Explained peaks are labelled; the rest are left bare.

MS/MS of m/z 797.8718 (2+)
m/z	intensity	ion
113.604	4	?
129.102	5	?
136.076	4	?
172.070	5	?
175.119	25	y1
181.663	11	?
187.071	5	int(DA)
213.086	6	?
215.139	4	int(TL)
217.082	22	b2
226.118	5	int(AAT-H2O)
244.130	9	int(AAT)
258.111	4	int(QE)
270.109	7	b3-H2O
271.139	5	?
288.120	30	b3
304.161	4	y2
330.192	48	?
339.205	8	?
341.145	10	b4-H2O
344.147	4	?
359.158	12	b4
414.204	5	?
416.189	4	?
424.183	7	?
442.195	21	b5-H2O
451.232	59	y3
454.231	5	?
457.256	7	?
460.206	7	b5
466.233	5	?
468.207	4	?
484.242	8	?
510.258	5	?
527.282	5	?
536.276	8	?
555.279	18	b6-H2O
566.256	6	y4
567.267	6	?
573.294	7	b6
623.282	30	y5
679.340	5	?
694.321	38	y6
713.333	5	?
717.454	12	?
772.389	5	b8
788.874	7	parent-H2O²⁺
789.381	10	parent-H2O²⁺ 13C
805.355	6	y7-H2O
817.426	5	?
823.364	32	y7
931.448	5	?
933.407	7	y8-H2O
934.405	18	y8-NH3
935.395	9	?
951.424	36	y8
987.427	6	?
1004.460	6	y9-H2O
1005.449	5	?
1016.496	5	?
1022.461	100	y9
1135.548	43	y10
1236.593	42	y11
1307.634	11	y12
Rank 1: TDAATLAQEAGN[Deamidated]FER
Chance of being right: 0.99
Mods: deamidation on N12
Elemental formula: C66H103N19O27
Share of listed intensity explained: 74%
Bonds covered: 13 of 14
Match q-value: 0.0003
Protein match: ESAT-6-like protein EsxB (esxB, P9WNK5)
Observed mass: 1593.729 Da
Order taken from the database: T1-D2

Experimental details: organism=Mycobacterium tuberculosis H37Rv. Digest: trypsin. Tandem mass spectra were obtained on Orbitrap Eclipse.